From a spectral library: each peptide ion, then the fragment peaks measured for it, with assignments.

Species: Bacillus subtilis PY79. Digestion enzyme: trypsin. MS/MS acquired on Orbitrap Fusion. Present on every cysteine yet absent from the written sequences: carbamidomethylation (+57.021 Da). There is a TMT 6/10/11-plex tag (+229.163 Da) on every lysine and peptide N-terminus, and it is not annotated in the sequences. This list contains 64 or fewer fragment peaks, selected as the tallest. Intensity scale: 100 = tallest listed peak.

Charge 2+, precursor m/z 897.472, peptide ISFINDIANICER
110.071 : 6,
120.081 : 5 "imm(F)",
136.076 : 4,
159.092 : 1,
175.119 : 5 "y1",
176.160 : 4,
178.234 : 5,
183.149 : 3,
188.160 : 5,
201.124 : 1,
207.113 : 1,
211.144 : 1,
229.100 : 1,
230.171 : 44 "intact tag",
247.179 : 1,
248.181 : 20,
257.096 : 1,
259.269 : 100,
299.172 : 1 "IAN internal",
315.178 : 1,
315.260 : 7 "a1",
317.259 : 1,
333.156 : 1,
341.182 : 1,
343.162 : 1 "IND internal",
343.255 : 8 "b1",
369.179 : 2,
371.140 : 4,
376.277 : 10,
430.288 : 4 "b2",
433.298 : 5,
438.236 : 2,
447.167 : 2 "y3-NH3",
473.330 : 5,
477.324 : 1,
487.308 : 1,
489.360 : 1,
532.366 : 2,
549.363 : 2 "a3",
577.357 : 5 "b3",
586.340 : 1,
603.404 : 2,
607.332 : 1,
664.354 : 1,
690.442 : 3 "b4",
750.475 : 1,
762.364 : 2 "y6",
799.420 : 1,
814.454 : 2,
821.515 : 2,
827.417 : 6,
834.529 : 1,
875.444 : 11 "y7",
919.513 : 12 "b6",
926.485 : 8,
1025.558 : 2,
1032.591 : 2 "b7",
1104.516 : 2 "y9",
1217.596 : 2 "y10",
1364.655 : 1,
1451.704 : 3 "y12",
1564.790 : 1,
1635.832 : 3,
1636.817 : 4
Probability: 0.99

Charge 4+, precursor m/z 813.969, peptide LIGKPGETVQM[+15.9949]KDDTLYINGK
136.076 : 2 "imm(Y)",
176.160 : 5,
178.231 : 4,
188.160 : 3,
230.170 : 32 "intact tag",
248.181 : 5,
259.266 : 100,
301.244 : 2,
315.260 : 6 "a1",
317.259 : 3,
343.255 : 10 "b1",
376.277 : 6 "y1",
433.298 : 38 "y2",
456.339 : 5 "b2",
457.298 : 4,
530.388 : 3,
531.299 : 2,
548.325 : 22,
661.410 : 8,
712.494 : 4,
713.492 : 6,
780.472 : 4,
781.388 : 2,
824.473 : 6,
842.621 : 6 "a4",
870.621 : 14 "b4",
937.559 : 3,
1038.605 : 5,
1048.592 : 2,
1057.565 : 4,
1067.738 : 2,
1105.140 : 2,
1125.738 : 3 "a7",
1153.628 : 2,
1153.737 : 9 "b7",
1160.628 : 2,
1226.789 : 2 "a8",
1254.787 : 6 "b8",
1325.856 : 8 "a9",
1353.853 : 9 "b9",
1453.917 : 3 "a10",
1469.814 : 3,
1481.923 : 6 "b10",
1837.015 : 2,
1868.195 : 4,
1880.102 : 4,
1995.138 : 7,
2037.240 : 6 "b13-CH4SO",
2152.257 : 33 "b14-CH4SO",
2209.291 : 3,
2216.255 : 3 "b14",
2253.315 : 8 "b15-CH4SO",
2320.248 : 5,
2323.360 : 2,
2366.395 : 8 "b16-CH4SO",
2501.464 : 7,
2529.455 : 11 "b17-CH4SO",
2599.447 : 4,
2737.972 : 3,
2757.571 : 6,
2847.614 : 3,
3032.734 : 31,
3170.845 : 2,
3189.861 : 29
Probability: 0.99